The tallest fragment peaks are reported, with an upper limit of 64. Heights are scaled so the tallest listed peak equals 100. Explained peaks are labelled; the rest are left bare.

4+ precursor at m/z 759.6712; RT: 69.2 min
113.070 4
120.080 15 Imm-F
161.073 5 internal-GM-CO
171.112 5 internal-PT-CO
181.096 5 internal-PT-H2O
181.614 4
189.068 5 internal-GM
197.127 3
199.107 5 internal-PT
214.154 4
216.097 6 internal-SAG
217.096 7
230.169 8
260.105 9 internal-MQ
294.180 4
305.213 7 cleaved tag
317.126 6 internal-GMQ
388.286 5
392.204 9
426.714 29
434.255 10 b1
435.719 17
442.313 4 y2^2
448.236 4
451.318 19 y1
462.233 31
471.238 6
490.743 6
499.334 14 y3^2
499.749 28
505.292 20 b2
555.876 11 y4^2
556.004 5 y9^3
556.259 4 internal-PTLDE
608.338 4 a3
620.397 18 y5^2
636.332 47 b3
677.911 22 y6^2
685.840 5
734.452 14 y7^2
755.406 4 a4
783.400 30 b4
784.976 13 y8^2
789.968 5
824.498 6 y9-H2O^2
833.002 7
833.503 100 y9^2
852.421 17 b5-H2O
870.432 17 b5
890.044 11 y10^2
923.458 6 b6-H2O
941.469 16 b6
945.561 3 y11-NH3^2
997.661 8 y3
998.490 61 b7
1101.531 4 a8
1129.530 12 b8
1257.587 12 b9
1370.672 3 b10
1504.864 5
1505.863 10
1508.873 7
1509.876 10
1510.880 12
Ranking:
- (+304.21)-EAMFSAGMQLPTLDEINK(+304.21)K(+304.21): near certain
PTMs: a TMTpro tag on the N-terminus, a TMTpro tag on K18 and a TMTpro tag on K19
Chemical formula: C116[13C]21H226N26[15N]6O39S2
Precursor error: -3.2 ppm
Bond coverage: 18 of 18
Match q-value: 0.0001
Residues the ladder does not order: none

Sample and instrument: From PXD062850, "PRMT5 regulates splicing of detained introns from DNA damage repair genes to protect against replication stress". The biological source of the sample is Homo sapiens. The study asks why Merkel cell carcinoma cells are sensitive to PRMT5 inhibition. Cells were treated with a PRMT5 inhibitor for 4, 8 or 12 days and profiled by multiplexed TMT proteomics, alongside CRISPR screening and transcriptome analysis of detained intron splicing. Experimental condition: material: Merkel cell carcinoma cells. Proteolytic enzyme: trypsin. Note that the data were acquired on Orbitrap Eclipse with HCD fragmentation.